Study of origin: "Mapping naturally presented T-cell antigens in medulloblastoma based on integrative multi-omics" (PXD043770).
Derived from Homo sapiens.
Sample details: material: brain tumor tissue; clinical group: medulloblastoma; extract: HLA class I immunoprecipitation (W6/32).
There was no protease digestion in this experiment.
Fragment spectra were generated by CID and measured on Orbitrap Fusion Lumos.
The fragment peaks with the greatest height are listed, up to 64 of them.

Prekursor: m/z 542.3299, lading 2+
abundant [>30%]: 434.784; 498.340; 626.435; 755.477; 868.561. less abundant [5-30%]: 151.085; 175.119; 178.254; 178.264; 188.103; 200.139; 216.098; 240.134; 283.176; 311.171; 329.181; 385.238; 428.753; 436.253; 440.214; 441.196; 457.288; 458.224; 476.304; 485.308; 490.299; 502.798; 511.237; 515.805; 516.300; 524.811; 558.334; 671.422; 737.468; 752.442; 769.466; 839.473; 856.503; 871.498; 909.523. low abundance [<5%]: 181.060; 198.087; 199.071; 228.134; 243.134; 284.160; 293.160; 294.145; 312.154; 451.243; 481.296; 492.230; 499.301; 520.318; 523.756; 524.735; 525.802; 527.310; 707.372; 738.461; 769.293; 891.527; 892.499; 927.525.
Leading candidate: NTIEKPILR - confident
Formula: C48H86N14O14
Calculated monoisotopic mass: 1082.6448 Da
Precursor mass error: +0.4 ppm
Bond coverage: 6 of 8
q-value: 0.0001
Precursor neutral mass: 1082.645 Da
Marked peaks: 755.48 (y6), 498.34 (y4), 626.44 (y5), 434.78 (y7 2+), 868.56 (y7), 485.31 (y8 2+), 311.17 (b3-H2O), 216.10 (b2), 329.18 (b3), 175.12 (y1), 458.22 (b4), 440.21 (b4-H2O), 737.47 (y6-H2O), 476.30 (y8-H2O 2+), 441.20 (b4-NH3), 188.10 (a2), 198.09 (b2-H2O), 243.13 (int. IE), 199.07 (b2-NH3), 891.53 (b8-H2O), 312.15 (b3-NH3)